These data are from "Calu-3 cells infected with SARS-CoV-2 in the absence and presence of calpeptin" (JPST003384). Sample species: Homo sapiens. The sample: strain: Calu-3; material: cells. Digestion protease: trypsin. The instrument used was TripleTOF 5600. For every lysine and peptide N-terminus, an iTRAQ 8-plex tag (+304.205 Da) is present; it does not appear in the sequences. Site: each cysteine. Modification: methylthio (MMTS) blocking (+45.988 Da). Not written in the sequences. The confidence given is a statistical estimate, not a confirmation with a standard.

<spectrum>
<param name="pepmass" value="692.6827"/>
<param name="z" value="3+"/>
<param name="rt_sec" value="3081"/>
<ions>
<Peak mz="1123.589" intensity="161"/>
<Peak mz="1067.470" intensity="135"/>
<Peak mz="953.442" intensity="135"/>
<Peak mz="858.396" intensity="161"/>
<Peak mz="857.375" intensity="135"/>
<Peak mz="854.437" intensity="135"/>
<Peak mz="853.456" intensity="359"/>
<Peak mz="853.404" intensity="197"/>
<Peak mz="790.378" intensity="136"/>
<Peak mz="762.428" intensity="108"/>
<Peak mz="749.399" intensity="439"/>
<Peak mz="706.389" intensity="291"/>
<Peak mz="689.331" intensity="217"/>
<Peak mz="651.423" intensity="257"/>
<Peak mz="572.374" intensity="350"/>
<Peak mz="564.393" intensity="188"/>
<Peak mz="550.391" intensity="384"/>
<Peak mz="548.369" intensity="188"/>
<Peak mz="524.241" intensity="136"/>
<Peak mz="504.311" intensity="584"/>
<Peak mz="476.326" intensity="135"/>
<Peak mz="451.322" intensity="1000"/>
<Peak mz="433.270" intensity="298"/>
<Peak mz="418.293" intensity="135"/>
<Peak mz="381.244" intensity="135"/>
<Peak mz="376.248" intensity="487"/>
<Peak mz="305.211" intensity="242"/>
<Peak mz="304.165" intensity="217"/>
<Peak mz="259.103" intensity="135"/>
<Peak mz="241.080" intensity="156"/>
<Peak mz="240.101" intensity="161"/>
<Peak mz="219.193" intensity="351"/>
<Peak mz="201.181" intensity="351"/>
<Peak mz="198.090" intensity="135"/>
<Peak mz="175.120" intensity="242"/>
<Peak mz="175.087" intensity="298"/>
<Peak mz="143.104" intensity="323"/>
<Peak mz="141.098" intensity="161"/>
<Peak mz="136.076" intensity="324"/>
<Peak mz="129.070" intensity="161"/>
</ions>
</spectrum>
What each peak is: 175.120 y1, 304.165 y2, 689.331 y6, 790.378 y7, 953.442 y8, 1067.470 y9, 749.399 b4, 1123.589 b7, 136.076 immonium Y
Candidate: DTIDFLNYTVNGDER
Certainty: 0.90
Chemical formula: C83[13C]7H138N23[15N]O32; Theoretical neutral mass: 2075.0114 Da; Error: +7.1 ppm; Intensity explained: 20%; Backbone bonds with an ion: 7 of 14; From protein: Epidermal growth factor receptor kinase substrate 8 (EPS8, Q12929); Position in protein: 389-403; Taxon: Homo sapiens; Stretches of unproven order: D1-D4, F5-L6, V10-D13